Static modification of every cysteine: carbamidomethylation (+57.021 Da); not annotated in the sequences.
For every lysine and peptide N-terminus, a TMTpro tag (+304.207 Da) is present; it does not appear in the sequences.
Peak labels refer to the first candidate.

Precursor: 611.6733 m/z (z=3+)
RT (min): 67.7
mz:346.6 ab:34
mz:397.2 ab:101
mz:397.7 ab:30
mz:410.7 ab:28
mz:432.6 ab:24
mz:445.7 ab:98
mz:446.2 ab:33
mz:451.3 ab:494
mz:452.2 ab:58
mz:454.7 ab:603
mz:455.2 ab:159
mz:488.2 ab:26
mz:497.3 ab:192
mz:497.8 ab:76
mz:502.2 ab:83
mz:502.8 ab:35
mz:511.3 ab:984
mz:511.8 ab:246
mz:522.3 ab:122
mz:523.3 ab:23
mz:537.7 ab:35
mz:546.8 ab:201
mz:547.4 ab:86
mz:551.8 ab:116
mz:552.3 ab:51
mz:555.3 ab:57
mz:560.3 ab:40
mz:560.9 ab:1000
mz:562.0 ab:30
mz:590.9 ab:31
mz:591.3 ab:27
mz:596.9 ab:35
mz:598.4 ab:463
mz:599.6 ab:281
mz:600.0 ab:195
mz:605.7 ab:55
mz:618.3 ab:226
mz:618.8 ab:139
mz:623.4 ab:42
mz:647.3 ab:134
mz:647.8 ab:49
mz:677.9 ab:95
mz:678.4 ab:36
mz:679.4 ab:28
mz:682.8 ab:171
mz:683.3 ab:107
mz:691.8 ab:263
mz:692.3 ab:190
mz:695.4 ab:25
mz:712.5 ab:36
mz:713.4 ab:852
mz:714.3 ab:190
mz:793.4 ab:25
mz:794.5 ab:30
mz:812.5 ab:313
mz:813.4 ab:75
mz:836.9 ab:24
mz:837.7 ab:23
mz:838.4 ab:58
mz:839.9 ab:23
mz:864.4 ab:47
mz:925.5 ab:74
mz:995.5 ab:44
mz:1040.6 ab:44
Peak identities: 451.3: y1, 598.4: y2, 713.4: y3, 812.5: y4, 925.5: y5, 1040.6: y6, 555.3: b2, 692.3: b3, 346.6: b3^2+, 793.4: b4, 397.2: b4^2+, 454.7: b5^2+, 511.3: b6^2+, 560.9: b7^2+, 618.3: b8^2+, 691.8: b9^2+, 695.4: y3-H2O, 794.5: y4-H2O, 445.7: b5-H2O^2+, 502.2: b6-H2O^2+, 551.8: b7-H2O^2+, 682.8: b9-H2O^2+, 452.2: y1 isotope, 714.3: y3 isotope, 813.4: y4 isotope
Likeliest peptide: YSHTDLVDFK
How sure: very strong
Mods: only the fixed ones; Elemental formula: C72[13C]14H131N15[15N]4O24; Precursor mass error: +0.8 ppm; Explained intensity: 69%; Bonds covered: 8 of 9; Precursor neutral mass: 1831.998 Da

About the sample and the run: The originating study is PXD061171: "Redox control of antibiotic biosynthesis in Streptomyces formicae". The sample material stems from Streptomyces formicae. Sample details: material: whole-cell biomass; medium: SFM agar; time: 5 days growth. The proteins had been digested by trypsin. Recorded with CID fragmentation (instrument: Orbitrap Eclipse). Fragment m/z values are accurate only to about 0.5.